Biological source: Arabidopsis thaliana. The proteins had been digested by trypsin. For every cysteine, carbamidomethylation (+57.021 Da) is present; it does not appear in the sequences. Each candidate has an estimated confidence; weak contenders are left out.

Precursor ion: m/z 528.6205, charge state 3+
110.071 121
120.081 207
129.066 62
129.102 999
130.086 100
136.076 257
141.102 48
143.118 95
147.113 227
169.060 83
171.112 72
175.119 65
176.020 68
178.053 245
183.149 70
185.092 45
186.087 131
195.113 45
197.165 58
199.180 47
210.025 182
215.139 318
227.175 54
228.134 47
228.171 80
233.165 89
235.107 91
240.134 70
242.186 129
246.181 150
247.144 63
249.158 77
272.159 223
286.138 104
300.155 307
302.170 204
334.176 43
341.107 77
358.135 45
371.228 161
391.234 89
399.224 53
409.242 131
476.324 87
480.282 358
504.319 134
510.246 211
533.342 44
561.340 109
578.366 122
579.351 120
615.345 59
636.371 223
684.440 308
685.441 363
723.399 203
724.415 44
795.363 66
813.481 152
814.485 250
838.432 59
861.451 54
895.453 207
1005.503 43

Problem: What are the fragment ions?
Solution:
| m/z | ion |
|---|---|
| 147.113 | y1 |
| 246.181 | y2 |
| 409.242 | y3 |
| 480.282 | y4 |
| 579.351 | y5 |
| 636.371 | y6 |
| 723.399 | y7 |
| 838.432 | y8 |
| 895.453 | y9 |
| 228.171 | b2 |
| 391.234 | b3 |
| 504.319 | b4 |
| 561.340 | b5 |
| 861.451 | b8 |
| 1005.503 | b10 |
| 129.102 | y1-H2O |
| 130.086 | y1-NH3 |
| 476.324 | a4 |
| 533.342 | a5 |
| 228.134 | GVA internal |
| 334.176 | YIG internal |
| 358.135 | GQGD internal |
| 136.076 | imm Y |

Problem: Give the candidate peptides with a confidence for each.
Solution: KVYIGQGDSGVAYVK
How sure: confident
Other candidates: none found

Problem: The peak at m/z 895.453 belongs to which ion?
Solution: The signal at m/z 895.453 corresponds to y9, namely the last 9 residues (GDSGVAYVK), charge 1+.

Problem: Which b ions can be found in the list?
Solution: b2, b3, b4, b5, b8 and b10.